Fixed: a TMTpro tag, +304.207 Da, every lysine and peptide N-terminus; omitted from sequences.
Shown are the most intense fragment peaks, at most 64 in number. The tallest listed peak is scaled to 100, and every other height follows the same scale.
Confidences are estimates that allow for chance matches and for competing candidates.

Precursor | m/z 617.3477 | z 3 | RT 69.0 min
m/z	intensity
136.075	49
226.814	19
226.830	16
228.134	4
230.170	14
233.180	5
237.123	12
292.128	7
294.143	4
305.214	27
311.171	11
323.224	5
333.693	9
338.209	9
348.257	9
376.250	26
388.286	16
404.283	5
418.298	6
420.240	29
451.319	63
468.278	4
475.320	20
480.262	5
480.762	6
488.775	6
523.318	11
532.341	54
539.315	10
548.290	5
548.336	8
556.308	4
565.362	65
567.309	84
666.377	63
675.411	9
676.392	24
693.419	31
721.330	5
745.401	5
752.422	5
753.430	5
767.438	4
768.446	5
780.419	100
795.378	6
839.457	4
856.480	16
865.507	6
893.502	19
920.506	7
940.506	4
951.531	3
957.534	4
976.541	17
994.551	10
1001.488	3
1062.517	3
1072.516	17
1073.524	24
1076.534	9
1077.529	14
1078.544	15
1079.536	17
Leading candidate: DFVNLTYQNK
P(correct): 0.99
Other candidates: none close
Modified residues: only the fixed ones | Theoretical neutral mass: 1849.0231 Da | Precursor error: -1.0 ppm | Intensity explained: 61% | Bonds covered: 9 of 9 | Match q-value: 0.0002
Labelled peaks: 136.08: Y immonium; 228.13: int NL; 292.13: int YQ; 305.21: whole tag; 420.24: b1; 451.32: y1; 539.32: a2; 548.34: y2-NH3; 565.36: y2; 567.31: b2; 666.38: b3; 675.41: y3-H2O; 676.39: y3-NH3; 693.42: y3; 752.42: a4; 780.42: b4; 839.46: y4-NH3; 856.48: y4; 865.51: a5; 893.50: b5; 940.51: y5-NH3; 957.53: y5; 976.54: b6-H2O; 994.55: b6

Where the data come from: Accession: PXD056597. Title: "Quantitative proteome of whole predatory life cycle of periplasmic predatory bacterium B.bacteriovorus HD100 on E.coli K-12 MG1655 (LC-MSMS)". Sample source (organism): Bdellovibrio bacteriovorus HD100. Sample conditions: strain: HD100 and K-12 MG1655; material: cell pellet; genotype: wild type; medium: Ca/HEPES buffer. The proteins underwent trypsin digestion. MS used: Orbitrap Fusion Lumos.